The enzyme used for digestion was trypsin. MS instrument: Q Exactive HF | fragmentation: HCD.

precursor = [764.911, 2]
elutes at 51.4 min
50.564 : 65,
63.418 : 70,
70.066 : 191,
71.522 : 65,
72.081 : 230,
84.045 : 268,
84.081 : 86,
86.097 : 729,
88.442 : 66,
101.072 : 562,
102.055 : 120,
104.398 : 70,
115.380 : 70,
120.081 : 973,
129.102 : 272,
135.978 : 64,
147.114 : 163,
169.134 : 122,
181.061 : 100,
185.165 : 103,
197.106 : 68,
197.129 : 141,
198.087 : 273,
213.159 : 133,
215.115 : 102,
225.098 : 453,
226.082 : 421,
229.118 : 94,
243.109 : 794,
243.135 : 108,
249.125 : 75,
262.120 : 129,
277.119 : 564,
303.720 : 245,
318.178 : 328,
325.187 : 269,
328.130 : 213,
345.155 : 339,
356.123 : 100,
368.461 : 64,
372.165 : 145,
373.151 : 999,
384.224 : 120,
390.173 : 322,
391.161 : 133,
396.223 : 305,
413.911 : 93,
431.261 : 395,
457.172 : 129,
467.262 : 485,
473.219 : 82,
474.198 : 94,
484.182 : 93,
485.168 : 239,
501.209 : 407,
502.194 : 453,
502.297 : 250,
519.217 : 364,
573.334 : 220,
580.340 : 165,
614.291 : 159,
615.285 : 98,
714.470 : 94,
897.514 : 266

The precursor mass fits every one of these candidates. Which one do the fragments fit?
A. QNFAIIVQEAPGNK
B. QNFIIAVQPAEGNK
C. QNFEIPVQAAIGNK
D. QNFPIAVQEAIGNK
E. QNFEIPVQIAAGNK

C. A count of matched b and y ions gives 4 for A, 4 for B, 9 for C, 6 for D and 7 for E.

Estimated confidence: 0.99
Peak labels: 147.114 = y(1)+ +K; 318.178 = y(3)+ +GN; 431.261 = y(4)+ +I; 502.297 = y(5)+ +A; 573.334 = y(6)+ +A; 897.514 = y(9)+ +PVQ; 243.109 = b(2)+ +QN; 390.173 = b(3)+ +F; 519.217 = b(4)+ +E; 129.102 = y(1)-H2O+; 225.098 = b(2)-H2O+; 226.082 = b(2)-NH3+; 372.165 = b(3)-H2O+; 373.151 = b(3)-NH3+; 501.209 = b(4)-H2O+; 502.194 = b(4)-NH3+; 614.291 = b(5)-H2O+; 101.072 = a(1)+; 215.115 = a(2)+; 169.134 = int. PV-CO; 197.129 = int. PV; 243.135 = int. EI; 249.125 = int. FE-CO; 262.120 = int. NF; 277.119 = int. FE; 325.187 = int. PVQ; 384.224 = int. QAAI; 391.161 = int. NFE; 396.223 = int. PVQA; 467.262 = int. PVQAA; 70.066 = imm. P; 72.081 = imm. V; 84.045 = imm. E-H2O; 84.081 = imm. K-NH3; 86.097 = imm. L/I; 102.055 = imm. E; 120.081 = imm. F